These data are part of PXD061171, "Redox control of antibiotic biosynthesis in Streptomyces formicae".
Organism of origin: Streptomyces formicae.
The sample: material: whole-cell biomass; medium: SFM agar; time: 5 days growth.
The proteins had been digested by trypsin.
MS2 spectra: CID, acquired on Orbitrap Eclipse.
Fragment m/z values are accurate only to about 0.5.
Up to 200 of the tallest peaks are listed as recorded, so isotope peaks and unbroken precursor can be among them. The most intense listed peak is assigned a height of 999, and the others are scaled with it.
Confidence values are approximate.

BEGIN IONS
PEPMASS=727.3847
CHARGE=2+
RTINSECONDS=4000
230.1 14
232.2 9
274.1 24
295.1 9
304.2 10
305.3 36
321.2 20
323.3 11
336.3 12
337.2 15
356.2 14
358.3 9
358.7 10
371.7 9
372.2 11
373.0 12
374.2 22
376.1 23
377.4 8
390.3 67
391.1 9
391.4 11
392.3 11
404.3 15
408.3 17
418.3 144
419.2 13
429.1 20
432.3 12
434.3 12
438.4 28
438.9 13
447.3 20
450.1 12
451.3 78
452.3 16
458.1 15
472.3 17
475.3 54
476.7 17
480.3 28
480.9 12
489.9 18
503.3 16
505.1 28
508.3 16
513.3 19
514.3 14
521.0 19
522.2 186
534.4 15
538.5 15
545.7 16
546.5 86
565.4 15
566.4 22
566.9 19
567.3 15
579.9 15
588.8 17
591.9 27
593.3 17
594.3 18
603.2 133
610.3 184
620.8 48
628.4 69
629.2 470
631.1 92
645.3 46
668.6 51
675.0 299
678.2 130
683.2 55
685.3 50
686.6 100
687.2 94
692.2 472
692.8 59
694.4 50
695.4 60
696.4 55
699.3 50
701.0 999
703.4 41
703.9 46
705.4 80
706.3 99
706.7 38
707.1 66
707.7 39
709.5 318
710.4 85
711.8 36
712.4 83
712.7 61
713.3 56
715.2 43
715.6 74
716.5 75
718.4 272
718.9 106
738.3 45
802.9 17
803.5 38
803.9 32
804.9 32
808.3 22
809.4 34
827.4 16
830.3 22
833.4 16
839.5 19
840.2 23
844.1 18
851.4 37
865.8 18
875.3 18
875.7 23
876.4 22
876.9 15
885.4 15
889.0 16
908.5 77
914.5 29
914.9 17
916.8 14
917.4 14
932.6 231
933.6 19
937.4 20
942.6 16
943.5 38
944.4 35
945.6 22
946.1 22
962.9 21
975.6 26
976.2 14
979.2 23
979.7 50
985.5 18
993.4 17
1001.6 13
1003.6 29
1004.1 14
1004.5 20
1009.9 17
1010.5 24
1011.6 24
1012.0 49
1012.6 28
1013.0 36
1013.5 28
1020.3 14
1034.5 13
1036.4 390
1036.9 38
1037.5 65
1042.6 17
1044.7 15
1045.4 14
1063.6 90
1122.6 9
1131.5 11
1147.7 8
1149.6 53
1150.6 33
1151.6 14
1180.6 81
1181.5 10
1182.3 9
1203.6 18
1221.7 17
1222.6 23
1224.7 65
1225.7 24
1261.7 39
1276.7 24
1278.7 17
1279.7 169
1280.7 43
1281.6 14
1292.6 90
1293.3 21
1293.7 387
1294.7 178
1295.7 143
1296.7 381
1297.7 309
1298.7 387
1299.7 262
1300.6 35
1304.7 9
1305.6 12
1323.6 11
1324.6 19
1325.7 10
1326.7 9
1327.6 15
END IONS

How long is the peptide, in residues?
Residues: 11.

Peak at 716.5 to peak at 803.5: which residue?
The spacing of 87.0 matches serine (S), whose residue mass is 87.0.

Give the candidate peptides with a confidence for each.
(tmtpro)-LGAGLSEMSER
Estimated confidence: high
Other candidates: none close

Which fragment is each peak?
1036.4 y10, 718.4 p-18^2, 932.6 b7, 522.2 y4, 1279.7 b10, 418.3 b1, 1063.6 b8, 546.5 b3, 908.5 y8, 716.5 b5, 390.3 a1, 475.3 b2, 738.3 y6, 1280.7 b10 13C, 1261.7 b10-18, 803.5 b6, 851.4 y7, 1150.6 b9, 914.5 b7-18, 374.2 y3-17, 447.3 a2, 933.6 b7 13C, 1151.6 b9 13C, 419.2 b1 13C

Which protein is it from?
Membrane protein (KY5_5156, A0A291QFC2), residues 11 to 21.

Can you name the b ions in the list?
b1, b2, b3, b5, b6, b7, b8, b9 and b10.

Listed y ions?
y4, y6, y7, y8 and y10.

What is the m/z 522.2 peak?
Ion y4 is the peak at m/z 522.2: the last 4 residues (MSER), charge 1+.